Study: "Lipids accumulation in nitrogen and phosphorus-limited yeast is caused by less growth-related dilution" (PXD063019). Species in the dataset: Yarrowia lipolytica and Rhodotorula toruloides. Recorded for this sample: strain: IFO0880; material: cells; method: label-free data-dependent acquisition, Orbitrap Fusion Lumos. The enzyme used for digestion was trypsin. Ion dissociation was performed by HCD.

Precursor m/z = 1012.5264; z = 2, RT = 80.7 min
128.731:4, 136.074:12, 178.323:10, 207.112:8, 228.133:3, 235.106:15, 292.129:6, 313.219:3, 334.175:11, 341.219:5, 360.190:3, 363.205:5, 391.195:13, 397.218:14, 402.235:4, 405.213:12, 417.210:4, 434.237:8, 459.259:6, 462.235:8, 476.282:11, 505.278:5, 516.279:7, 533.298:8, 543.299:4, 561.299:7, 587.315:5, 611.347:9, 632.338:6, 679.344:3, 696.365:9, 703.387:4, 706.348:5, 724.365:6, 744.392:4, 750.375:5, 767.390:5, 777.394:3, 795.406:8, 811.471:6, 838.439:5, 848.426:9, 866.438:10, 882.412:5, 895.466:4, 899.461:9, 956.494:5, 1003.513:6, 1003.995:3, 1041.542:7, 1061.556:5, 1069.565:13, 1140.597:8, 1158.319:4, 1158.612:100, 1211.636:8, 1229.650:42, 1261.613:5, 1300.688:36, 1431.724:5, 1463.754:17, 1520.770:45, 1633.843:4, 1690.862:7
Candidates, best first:
1) YAVGLGYAAPSYTVTLHGLA (firm)
PTMs: none
Chemical formula: C95H142N22O27
Calculated mass: 2023.0415 Da
Error: -1.6 ppm
Bond coverage: 12 of 19
Measured neutral mass: 2023.038 Da
Peptide ends: one end was not made by the enzyme
Residues the ladder does not order: Y1-A2, S11-Y12, T13-V14, T15-L16, H17-A20
Ion assignments: y11 1158.61; y15 1520.77; y12 1229.65; y13 1300.69; y14 1463.75; b2 235.11; y4 397.22; b4 391.20; Y immonium 136.07; int(LGYA) 405.21; b3 334.18; b9 866.44; y6 611.35; b9-H2O 848.43; a7 696.37; a2 207.11; y12-H2O 1211.64; b8 795.41; y11-H2O 1140.60; y17 1690.86; b6 561.30; b7 724.37; p-H2O^2 1003.51; int(GYA) 292.13; y8 811.47; int(AVGL) 341.22; y10 1061.56; b7-H2O 706.35; a9 838.44; y18^2 895.47; y16 1633.84; b6-H2O 543.30; b8-H2O 777.39; int(AVG) 228.13; p-NH3^2 1004.00